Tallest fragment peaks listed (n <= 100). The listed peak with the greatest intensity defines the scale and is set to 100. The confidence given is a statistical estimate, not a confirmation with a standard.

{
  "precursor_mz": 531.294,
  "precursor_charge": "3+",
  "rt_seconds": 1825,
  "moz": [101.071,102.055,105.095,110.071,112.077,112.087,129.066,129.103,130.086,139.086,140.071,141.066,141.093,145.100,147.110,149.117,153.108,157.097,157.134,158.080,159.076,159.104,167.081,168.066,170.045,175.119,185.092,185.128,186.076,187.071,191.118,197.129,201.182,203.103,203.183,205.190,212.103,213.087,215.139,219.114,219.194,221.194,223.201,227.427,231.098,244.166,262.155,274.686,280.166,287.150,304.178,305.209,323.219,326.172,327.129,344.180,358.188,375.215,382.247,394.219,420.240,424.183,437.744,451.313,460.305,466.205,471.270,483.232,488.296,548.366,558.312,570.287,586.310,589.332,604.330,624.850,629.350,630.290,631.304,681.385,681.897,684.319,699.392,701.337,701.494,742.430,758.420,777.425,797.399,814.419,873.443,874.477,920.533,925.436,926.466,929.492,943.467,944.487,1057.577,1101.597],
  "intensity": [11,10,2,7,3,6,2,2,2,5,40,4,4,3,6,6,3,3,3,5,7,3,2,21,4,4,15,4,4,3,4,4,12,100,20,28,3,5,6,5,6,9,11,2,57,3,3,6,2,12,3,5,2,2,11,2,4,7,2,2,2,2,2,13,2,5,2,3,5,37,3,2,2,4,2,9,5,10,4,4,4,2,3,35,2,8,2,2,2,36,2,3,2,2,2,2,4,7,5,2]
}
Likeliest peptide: TEIAFRPNDPK[iTRAQ8plex]
Estimated probability: 99%
Other contenders: -
Elemental formula: C64[13C]7H114N19[15N]O21; Calculated mass: 1590.8673 Da; Matched intensity: 37%; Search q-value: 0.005
Interpreted peaks:
| m/z | ion |
|---|---|
| 102.06 | Imm-E |
| 112.09 | Imm-R-NH3 |
| 203.10 | a(2) |
| 213.09 | b(2)-H2O |
| 231.10 | b(2) |
| 274.69 | y(2)++ |
| 305.21 | cleaved tag |
| 326.17 | b(3)-H2O |
| 327.13 | int. PND |
| 344.18 | b(3) |
| 437.74 | y(5)++ |
| 451.31 | y(1) |
| 488.30 | int. IAFR |
| 548.37 | y(2) |
| 589.33 | y(7)++ |
| 624.85 | y(8)++ |
| 681.39 | y(9)++ |
| 777.43 | y(4) |
| 874.48 | y(5) |
| 929.49 | b(8) |

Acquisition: The analysed material came from Capra hircus. Sample details: strain: Anhui white goat; material: ovary; itraq mix: prepubertal and pubertal ovaries. Proteolysis: trypsin. Instrument | Q Exactive HF.